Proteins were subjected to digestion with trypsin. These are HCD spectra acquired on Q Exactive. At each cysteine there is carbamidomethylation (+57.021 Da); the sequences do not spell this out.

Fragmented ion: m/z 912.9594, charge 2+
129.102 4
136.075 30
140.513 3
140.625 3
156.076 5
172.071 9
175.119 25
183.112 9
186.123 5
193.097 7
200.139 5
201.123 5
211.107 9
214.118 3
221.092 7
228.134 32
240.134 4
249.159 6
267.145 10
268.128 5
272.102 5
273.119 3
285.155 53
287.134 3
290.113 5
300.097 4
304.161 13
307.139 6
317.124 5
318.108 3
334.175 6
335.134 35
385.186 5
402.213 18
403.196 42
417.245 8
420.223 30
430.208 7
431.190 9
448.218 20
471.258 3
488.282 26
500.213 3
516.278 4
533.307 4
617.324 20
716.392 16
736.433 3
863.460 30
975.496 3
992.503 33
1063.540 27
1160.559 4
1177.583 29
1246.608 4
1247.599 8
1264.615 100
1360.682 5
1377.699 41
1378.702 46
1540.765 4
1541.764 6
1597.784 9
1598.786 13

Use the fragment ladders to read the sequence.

The neutral mass calculated from the precursor m/z 912.9594 and charge 2+ is 1823.904 Da.

y-ion ladder, read starting at the C-terminus, from H2O plus a proton (19.018):
y1 175.119: +156.101 = R
y2 304.161: +129.042 = E
y3 417.245: +113.084 = L/I
y4 488.282: +71.037 = A
y5 617.324: +129.042 = E
y6 716.392: +99.068 = V
y7 863.460: +147.068 = F
y8 992.503: +129.043 = E
y9 1063.540: +71.037 = A
y10 1177.583: +114.043 = N
y11 1264.615: +87.032 = S
y12 1377.699: +113.084 = L/I
y13 1540.765: +163.066 = Y
y14 1597.784: +57.019 = G
Whole peptide (MH+) minus the last y ion: 227.13 = a gap consistent with A + R, or L/I + N, or Q + V

b series | from N-terminus | start H+ (1.007):
b2 228.134: +227.127 = a gap consistent with A + R, or L/I + N, or Q + V
b3 285.155: +57.021 = G
b4 448.218: +163.063 = Y

Combined: [227.127]GYLSNAEFVEALER. These steps give only the mass of each gap. Read L as L or I.

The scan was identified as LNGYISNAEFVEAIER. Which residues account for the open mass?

LN accounts for the 227.127 gap (calc. 227.127).
Total: 1823.905 Da calculated, 1823.904 Da from the precursor.

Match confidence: secure
What each peak is:
ion	m/z
y11	1264.615
b3	285.155
y12 iso1	1378.702
y12	1377.699
internal-NGY	335.134
y8	992.503
b2	228.134
a4	420.223
y7	863.460
imm. Y	136.075
y10	1177.583
y9	1063.540
y4	488.282
y1	175.119
y5	617.324
b4	448.218
y6	716.392
y2	304.161
y14 iso1	1598.786
b3-H2O	267.145
internal-NG	172.071
y14	1597.784
b2-NH3	211.107
b4-NH3	431.190
internal-IS-H2O	183.112
y3	417.245
y11-NH3	1247.599
b4-H2O	430.208
internal-GY	221.092
internal-GY-CO	193.097
internal-GYI	334.175
y13 iso1	1541.764
a2	200.139
y12-NH3	1360.682
internal-IS	201.123
b3-NH3	268.128
y13	1540.765
y11-H2O	1246.608
y10-NH3	1160.559
y4-NH3	471.258
y2-NH3	287.134
internal-SNA	273.119